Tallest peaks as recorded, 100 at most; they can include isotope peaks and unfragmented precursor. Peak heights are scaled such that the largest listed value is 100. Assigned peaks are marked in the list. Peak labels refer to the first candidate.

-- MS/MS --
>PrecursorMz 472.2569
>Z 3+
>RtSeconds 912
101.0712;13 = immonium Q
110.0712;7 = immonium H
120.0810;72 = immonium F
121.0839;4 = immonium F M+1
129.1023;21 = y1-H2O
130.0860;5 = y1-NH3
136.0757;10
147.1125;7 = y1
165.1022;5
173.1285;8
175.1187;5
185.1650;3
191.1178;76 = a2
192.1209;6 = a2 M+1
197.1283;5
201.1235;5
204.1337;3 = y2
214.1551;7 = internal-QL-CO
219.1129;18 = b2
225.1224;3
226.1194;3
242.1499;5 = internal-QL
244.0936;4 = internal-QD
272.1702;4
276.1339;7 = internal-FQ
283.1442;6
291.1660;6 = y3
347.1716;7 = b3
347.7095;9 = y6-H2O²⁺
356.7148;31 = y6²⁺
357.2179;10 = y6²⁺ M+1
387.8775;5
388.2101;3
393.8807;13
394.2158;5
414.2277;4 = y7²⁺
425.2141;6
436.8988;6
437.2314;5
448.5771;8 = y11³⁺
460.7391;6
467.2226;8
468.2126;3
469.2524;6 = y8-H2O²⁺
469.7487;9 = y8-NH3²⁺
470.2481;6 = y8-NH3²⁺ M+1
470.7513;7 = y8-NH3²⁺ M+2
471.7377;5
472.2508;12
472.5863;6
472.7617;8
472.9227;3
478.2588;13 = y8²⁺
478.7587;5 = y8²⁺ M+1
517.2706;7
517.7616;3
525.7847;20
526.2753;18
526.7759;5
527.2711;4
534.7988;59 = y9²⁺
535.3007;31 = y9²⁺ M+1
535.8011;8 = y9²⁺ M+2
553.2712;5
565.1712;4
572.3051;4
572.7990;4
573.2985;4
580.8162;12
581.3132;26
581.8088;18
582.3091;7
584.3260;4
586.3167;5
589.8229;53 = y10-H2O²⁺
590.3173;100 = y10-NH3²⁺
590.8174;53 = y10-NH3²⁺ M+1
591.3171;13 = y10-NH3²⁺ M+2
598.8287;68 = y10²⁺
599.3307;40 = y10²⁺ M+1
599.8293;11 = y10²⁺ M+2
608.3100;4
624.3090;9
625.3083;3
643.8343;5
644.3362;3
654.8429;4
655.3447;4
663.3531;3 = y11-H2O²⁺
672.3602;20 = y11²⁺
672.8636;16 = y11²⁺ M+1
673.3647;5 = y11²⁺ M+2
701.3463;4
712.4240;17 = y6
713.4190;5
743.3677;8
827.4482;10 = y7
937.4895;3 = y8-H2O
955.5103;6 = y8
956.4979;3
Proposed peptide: AFQLQDHRKSGK - firm
Formula: C61H99N21O18
Precursor error: +0.8 ppm
Measured neutral mass: 1413.749 Da

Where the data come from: Recorded for this sample: run type: standard. The experiment used HCD for fragmentation. The sample consists of synthetic peptides.